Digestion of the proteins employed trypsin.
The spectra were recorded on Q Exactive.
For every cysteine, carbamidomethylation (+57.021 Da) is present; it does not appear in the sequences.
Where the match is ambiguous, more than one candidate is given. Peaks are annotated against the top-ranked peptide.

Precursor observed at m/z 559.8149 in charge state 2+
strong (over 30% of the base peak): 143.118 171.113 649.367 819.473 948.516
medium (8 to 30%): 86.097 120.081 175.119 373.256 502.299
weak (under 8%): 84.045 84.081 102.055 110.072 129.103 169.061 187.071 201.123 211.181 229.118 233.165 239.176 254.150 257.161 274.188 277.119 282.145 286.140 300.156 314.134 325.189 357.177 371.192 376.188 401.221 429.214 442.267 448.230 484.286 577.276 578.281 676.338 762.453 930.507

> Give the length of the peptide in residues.
A total of 10 residues.

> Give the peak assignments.
143.118 a2, 948.516 y8, 171.113 b2, 819.473 y7, 649.367 y5, 86.097 imm L/I, 502.299 y4, 120.081 imm F, 373.256 y3, 175.119 y1, 762.453 y6, 930.507 y8-H2O, 300.156 b3, 274.188 y2, 102.055 imm E, 187.071 internal-EG, 357.177 b4, 201.123 internal-VE-CO, 325.189 y5++, 277.119 internal-FE, 229.118 internal-VE, 282.145 b3-H2O, 84.045 imm E-H2O, 376.188 internal-FEV, 286.140 internal-VEG, 257.161 y2-NH3, 169.061 internal-EG-H2O, 484.286 y4-H2O

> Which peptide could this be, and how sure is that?
AVEGLFEVVR (99%)